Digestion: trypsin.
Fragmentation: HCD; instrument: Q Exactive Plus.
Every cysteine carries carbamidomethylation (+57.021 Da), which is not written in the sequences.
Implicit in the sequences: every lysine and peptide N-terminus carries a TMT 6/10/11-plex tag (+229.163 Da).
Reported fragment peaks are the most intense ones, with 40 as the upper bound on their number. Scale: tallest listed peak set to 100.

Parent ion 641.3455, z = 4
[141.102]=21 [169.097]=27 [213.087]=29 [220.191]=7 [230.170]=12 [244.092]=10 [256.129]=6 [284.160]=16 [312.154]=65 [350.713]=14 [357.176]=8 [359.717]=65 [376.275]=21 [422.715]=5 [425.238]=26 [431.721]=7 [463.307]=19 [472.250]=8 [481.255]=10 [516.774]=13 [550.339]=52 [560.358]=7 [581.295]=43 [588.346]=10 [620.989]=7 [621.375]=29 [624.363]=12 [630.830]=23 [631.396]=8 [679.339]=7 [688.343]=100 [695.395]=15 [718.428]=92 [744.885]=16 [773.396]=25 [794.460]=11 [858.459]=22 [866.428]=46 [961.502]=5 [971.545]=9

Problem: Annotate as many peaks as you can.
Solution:
y1 376.275
y2 463.307
y3 550.339
y4 621.375
y5 718.428
y5 2+ 359.717
b5 2+ 431.721
b6 961.502
b6 2+ 481.255
b7 2+ 516.774
b8 2+ 581.295
b9 2+ 630.830
b10 2+ 688.343
b11 2+ 744.885
b12 2+ 773.396
b14 2+ 866.428
y5-H2O 2+ 350.713
b5-H2O 2+ 422.715
b6-H2O 2+ 472.250
b10-H2O 2+ 679.339
int(PA-CO) 141.102
int(PA) 169.097
int(GAD) 244.092
int(PAS) 256.129
int(DLGA) 357.176
whole tag 230.170

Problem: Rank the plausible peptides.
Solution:
  EHQHTVAEVDLGADLPASSK | 0.99